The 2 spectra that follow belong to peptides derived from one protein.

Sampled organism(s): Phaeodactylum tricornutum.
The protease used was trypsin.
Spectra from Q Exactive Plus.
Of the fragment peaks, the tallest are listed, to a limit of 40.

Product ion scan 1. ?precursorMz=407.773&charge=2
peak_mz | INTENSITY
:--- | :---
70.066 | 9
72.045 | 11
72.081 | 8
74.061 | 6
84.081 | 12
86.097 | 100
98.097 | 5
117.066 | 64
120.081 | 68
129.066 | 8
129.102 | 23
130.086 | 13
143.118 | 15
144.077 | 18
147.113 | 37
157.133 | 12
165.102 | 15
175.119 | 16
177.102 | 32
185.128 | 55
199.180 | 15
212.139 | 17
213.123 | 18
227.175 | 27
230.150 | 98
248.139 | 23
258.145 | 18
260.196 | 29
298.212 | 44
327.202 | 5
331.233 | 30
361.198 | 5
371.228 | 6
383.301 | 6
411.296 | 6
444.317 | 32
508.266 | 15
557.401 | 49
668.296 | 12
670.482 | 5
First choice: (cam)-SLILALK
Probability correct: 0.85
Other candidates: none of these (0.15)
Peak identities: 84.081 is K-NH3 immonium | 86.097 is L/I immonium | 117.066 is a1 | 129.102 is y1-H2O | 130.086 is y1-NH3 | 147.113 is y1 | 157.133 is int(LA-CO) | 185.128 is int(LA) | 199.180 is int(LI-CO) | 227.175 is int(LI) | 230.150 is a2 | 258.145 is b2 | 260.196 is y2 | 298.212 is int(ILA) | 331.233 is y3 | 371.228 is b3 | 411.296 is int(LILA) | 444.317 is y4 | 557.401 is y5 | 670.482 is y6

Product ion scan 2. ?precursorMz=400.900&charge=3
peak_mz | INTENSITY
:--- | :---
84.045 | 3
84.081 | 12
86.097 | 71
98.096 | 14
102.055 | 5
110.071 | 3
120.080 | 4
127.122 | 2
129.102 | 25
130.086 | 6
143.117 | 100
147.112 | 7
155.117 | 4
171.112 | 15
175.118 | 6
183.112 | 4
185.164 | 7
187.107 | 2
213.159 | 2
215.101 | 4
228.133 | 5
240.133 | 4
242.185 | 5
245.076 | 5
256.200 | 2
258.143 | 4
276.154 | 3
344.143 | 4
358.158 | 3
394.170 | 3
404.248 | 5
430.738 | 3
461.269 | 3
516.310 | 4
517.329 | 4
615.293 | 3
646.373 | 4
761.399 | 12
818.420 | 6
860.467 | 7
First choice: (cam)-IGLVDELKEK
Probability correct: 0.85
Other candidates: none of these (0.15)
Peak identities: 84.045 is E-H2O immonium | 84.081 is K-NH3 immonium | 86.097 is L/I immonium | 102.055 is E immonium | 129.102 is y1-H2O | 130.086 is y1-NH3 | 143.117 is a1 | 147.112 is y1 | 171.112 is b1 | 185.164 is int(LV-CO) | 187.107 is int(VD-CO) | 213.159 is int(LV) | 215.101 is int(VD) | 228.133 is b2 | 242.185 is int(LK) | 245.076 is int(DE) | 258.143 is y2-H2O | 276.154 is y2 | 344.143 is int(VDE) | 358.158 is int(DEL) | 404.248 is y3 | 430.738 is y7^2+ | 517.329 is y4 | 646.373 is y5 | 761.399 is y6 | 860.467 is y7

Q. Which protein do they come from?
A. Acetyl-coa carboxylase (ACC1, B7G7S4).